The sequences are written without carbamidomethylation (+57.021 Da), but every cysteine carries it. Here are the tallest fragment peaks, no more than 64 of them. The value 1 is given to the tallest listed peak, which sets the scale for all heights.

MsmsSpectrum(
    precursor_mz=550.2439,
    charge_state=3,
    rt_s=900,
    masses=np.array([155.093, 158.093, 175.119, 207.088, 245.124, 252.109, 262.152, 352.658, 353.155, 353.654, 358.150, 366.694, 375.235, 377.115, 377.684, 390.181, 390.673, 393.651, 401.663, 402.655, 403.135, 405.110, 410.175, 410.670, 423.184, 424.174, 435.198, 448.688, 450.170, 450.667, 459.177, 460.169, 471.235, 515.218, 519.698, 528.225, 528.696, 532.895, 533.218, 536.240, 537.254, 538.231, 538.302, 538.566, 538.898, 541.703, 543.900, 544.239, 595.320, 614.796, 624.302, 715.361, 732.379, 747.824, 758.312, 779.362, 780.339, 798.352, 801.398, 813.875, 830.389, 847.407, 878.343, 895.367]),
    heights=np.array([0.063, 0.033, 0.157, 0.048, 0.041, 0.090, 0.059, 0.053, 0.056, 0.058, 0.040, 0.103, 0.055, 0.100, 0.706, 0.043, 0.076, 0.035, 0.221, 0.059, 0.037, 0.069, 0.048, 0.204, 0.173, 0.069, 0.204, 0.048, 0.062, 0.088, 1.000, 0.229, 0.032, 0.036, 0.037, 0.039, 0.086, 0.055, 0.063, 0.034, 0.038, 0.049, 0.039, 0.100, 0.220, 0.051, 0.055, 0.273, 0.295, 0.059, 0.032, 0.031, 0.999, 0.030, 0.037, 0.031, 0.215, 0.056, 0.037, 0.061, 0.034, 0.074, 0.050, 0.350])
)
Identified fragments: 175.12 -> y1, 262.15 -> y2, 375.24 -> y3, 538.30 -> y4, 595.32 -> y5, 732.38 -> y6, 366.69 -> y6^2, 847.41 -> y7, 252.11 -> b2, 403.14 -> b3, 401.66 -> b6^2, 459.18 -> b7^2, 158.09 -> y1-NH3, 245.12 -> y2-NH3, 614.80 -> y10-H2O^2, 747.82 -> y12-NH3^2, 450.17 -> b7-H2O^2, 450.67 -> b7-NH3^2, 544.24 -> precursor-H2O^3, 358.15 -> HGY internal, 471.24 -> HGYI internal, 515.22 -> RQDD internal
Proposed peptide: HNERQDDHGYISR + a sodium ion in place of a proton (+21.982 Da) (site open) (probable)
Measured neutral mass: 1647.710 Da

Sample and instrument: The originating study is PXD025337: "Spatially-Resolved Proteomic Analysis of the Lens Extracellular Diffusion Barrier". The analysed material came from Bos taurus. Sample details: material: lens cortex (laser capture microdissected). Digest: trypsin. Which instrument and fragmentation? Q Exactive Plus and HCD.